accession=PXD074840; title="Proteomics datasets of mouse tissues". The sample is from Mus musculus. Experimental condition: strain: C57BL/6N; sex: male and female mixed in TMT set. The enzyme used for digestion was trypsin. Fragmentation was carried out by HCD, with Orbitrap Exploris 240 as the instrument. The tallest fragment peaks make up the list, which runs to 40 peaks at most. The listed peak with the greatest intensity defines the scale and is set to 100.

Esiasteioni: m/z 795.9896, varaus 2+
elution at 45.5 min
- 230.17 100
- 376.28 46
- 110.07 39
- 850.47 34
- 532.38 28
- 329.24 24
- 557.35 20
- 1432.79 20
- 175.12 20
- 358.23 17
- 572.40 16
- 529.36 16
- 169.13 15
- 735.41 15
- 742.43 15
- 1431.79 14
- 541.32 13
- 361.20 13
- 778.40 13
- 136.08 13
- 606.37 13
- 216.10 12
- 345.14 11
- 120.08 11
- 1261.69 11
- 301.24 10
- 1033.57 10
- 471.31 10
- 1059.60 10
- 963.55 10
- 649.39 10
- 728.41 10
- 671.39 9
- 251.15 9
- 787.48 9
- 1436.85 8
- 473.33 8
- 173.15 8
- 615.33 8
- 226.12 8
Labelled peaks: y1 175.12, y2 532.38, b1 358.23, b2 471.31, b8 1059.60, precursor-NH3^2 787.48, imm(F) 120.08, cleaved tag 230.17
ID: [TMT6plex]-QIFLGGVDK[TMT6plex]R
Match confidence: 90%
Theoretical neutral mass: 1589.9659 Da
Mass error: -0.8 ppm
Explained intensity: 30%
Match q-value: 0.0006
From protein: ADP/ATP translocase 2 (Slc25a5, P51881)
Taxon: Mus musculus
Precursor neutral mass: 1589.965 Da
Residues whose order the peaks leave open: F3-D8